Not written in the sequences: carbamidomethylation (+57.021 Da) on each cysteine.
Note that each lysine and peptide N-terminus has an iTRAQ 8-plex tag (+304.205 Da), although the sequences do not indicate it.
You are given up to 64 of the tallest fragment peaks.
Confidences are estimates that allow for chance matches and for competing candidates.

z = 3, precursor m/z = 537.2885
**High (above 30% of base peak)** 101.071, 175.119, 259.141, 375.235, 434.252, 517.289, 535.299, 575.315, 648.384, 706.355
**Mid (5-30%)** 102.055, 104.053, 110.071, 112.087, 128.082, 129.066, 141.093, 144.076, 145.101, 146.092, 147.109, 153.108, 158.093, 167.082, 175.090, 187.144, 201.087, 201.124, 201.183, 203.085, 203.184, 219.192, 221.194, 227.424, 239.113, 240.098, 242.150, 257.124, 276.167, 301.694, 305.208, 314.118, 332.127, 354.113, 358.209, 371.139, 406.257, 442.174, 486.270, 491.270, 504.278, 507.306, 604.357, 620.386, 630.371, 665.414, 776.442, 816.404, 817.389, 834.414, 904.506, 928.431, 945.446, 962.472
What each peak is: y1 +R 175.119, y2 +T 276.167, y3 +V 375.235, y4 +E 504.278, y5 +A 575.315, y6 +M 706.355, y7 +Q 834.414, y8 +Q 962.472, b1 +E 434.252, b2 +T 535.299, b3 +L 648.384, b4 +Q 776.442, b5 +Q 904.506, y1-17 158.093, y2-17 259.141, y3-17 358.209, y4-18 486.270, y7-18 816.404, y7-17 817.389, y8-17 945.446, b2-18 517.289, b3-18 630.371, a1 406.257, a2 507.306, a3 620.386, int. MA-28 175.090, int. AE 201.087, int. VT 201.124, int. MA 203.085, int. LQ 242.150, int. QQ 257.124, int. MAE-18 314.118, int. MAE 332.127, immonium Q 101.071, immonium E 102.055, immonium M 104.053, immonium R-17 112.087
Match: ETLQQMAEVTR, 99%
Modifications: only the fixed ones | Backbone bonds with an ion: 10 of 10 | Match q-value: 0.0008

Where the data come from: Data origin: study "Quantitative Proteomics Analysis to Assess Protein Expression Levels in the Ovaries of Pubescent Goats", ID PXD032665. The sample originates from Capra hircus. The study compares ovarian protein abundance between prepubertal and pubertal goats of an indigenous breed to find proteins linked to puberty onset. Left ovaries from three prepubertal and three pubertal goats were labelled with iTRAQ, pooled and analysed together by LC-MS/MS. Cleaved with trypsin. Mass spectrometer: Q Exactive HF.